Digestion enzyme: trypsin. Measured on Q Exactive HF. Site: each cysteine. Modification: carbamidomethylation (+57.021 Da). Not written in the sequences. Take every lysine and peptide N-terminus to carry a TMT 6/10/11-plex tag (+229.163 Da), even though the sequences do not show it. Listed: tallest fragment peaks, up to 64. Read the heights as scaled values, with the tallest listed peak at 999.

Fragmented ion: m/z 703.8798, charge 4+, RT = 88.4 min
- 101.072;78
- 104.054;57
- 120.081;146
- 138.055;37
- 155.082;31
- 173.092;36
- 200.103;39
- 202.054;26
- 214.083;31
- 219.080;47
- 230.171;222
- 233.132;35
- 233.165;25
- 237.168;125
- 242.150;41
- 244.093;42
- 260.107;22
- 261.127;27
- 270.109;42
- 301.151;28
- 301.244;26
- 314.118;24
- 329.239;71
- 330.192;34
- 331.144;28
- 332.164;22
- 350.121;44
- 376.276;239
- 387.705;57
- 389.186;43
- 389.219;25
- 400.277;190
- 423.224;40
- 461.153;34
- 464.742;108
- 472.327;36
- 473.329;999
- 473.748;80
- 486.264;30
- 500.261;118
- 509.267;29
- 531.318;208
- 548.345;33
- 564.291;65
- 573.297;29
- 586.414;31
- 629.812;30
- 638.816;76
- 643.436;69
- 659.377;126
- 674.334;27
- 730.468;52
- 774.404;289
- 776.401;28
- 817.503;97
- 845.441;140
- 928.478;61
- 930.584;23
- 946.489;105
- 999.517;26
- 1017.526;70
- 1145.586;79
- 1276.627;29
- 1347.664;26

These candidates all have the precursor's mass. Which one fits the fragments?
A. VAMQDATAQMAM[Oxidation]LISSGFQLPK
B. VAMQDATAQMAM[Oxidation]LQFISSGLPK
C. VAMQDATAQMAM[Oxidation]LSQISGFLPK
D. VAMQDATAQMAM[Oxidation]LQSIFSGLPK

B: VAMQDATAQMAM[Oxidation]LQFISSGLPK. The counts of b and y ions that match are 15 for A, 19 for B, 15 for C and 17 for D.

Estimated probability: 99%
Explained peaks: 473.329: y(2), 774.404: b(5), 376.276: y(1), 230.171: cleaved tag, 531.318: b(3), 400.277: b(2), 120.081: imm(F), 845.441: b(6), 659.377: b(4), 237.168: y(2)(2+), 946.489: b(7), 817.503: y(6), 1145.586: b(9), 101.072: imm(Q), 329.239: b(1), 1017.526: b(8), 643.436: y(4), 928.478: b(7)-H2O, 104.054: imm(M), 730.468: y(5), 219.080: int(AM[Oxidation]), 350.121: int(MAM[Oxidation]), 389.186: int(M[Oxidation]LQ), 244.093: int(QD), 242.150: int(LQ), 200.103: int(AQ), 173.092: int(AT), 233.132: int(M[Oxidation]L-CO), 155.082: int(AT-H2O), 586.414: y(3), 1276.627: b(10), 301.151: int(TAQ), 331.144: int(AMQ), 261.127: int(M[Oxidation]L), 999.517: b(8)-H2O, 301.244: a(1), 1347.664: b(11), 389.219: int(LQF), 930.584: y(7), 260.107: int(MQ), 332.164: int(AM[Oxidation]L)